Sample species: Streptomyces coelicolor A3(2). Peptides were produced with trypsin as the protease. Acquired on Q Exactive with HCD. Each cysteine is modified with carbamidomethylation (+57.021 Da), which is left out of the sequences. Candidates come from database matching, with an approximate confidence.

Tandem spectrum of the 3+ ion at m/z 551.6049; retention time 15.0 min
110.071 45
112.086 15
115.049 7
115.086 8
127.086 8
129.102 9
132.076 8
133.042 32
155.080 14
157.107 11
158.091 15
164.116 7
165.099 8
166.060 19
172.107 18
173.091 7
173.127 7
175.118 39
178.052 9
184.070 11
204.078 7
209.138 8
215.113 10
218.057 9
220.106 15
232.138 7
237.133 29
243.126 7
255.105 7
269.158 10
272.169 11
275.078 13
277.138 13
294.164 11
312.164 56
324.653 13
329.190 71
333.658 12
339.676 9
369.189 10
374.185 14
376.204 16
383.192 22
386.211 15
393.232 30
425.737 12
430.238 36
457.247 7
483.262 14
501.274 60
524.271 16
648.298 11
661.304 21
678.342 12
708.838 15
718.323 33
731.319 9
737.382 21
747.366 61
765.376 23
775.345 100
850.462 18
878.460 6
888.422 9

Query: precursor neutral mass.
A neutral mass of 1651.793 Da follows from (m/z − 1.00728) × 3.

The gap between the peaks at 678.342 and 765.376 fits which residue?
The residue mass of serine (S) is 87.032, which matches the gap of 87.034.

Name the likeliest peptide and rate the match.
VHRMPGSIGGCATPGR
Posterior probability: 99%
Competing matches: n/a

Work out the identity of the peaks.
{"immonium H": 110.071, "immonium R-17": 112.086, "internal GG": 115.049, "internal PG-28": 127.086, "immonium C(cam)": 133.042, "internal PG": 155.080, "y1-18": 157.107, "y1-17": 158.091, "y3^2": 165.099, "internal AT": 173.091, "y1": 175.118, "a2": 209.138, "y2-17": 215.113, "internal GC": 218.057, "y2": 232.138, "b2": 237.133, "internal GGC": 275.078, "internal HR": 294.164, "y3-17": 312.164, "y3": 329.190, "b6^2": 339.676, "b7-18^2": 374.185, "b3-17": 376.204, "b7^2": 383.192, "b3": 393.232, "y4": 430.238, "y5-18": 483.262, "y5": 501.274, "b4": 524.271, "y6": 661.304, "b6": 678.342, "y14^2": 708.838, "y7": 718.323, "a7": 737.382, "b7-18": 747.366, "b7": 765.376, "y8": 775.345, "a8": 850.462, "b8": 878.460, "y9": 888.422}

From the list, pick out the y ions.
y1, y2, y3, y4, y5, y6, y7, y8, y9 and y14.

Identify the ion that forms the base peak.
m/z 775.345: y8, the last 8 residues (GGCATPGR), charge 1+.